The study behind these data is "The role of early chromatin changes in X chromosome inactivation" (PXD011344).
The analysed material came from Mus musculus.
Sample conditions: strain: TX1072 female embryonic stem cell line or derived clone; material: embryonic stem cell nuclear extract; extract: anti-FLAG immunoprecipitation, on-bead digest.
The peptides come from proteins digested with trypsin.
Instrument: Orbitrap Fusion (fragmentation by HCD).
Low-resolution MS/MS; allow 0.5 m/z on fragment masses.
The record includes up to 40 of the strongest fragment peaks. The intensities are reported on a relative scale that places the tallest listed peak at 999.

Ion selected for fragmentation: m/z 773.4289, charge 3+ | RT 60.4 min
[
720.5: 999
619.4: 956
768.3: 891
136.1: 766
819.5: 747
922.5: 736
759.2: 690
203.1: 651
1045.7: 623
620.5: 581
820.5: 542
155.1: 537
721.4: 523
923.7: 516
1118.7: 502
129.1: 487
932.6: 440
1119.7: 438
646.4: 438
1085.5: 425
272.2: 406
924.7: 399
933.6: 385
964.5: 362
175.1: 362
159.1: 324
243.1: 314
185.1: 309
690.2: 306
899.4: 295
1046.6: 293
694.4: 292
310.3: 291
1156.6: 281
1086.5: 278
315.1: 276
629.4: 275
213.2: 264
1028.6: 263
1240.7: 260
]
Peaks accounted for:
175.1  y1 +R
272.2  y2 +P
619.4  y5 +PLH
310.3  y5++
720.5  y6 +T
819.5  y7 +V
932.6  y8 +L
1118.7  y10 +GE
243.1  b2 +EL
629.4  b12++
899.4  b17++
1240.7  b12-NH3
721.4  y6 M+1
1119.7  y10 M+1
Top candidate: ELVKELSSSVQGELVTPLHPR
Estimated confidence: secure
Elemental formula: C102H172N28O33; Theoretical neutral mass: 2317.2642 Da; Mass error: +0.3 ppm; Share of listed intensity explained: 36%; Backbone bonds with an ion: 10 of 20; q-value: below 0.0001; Source protein: Pleckstrin homology domain-containing family G member 3 (Plekhg3, Q4VAC9); Protein positions: 1006-1026; Protein's organism: Mus musculus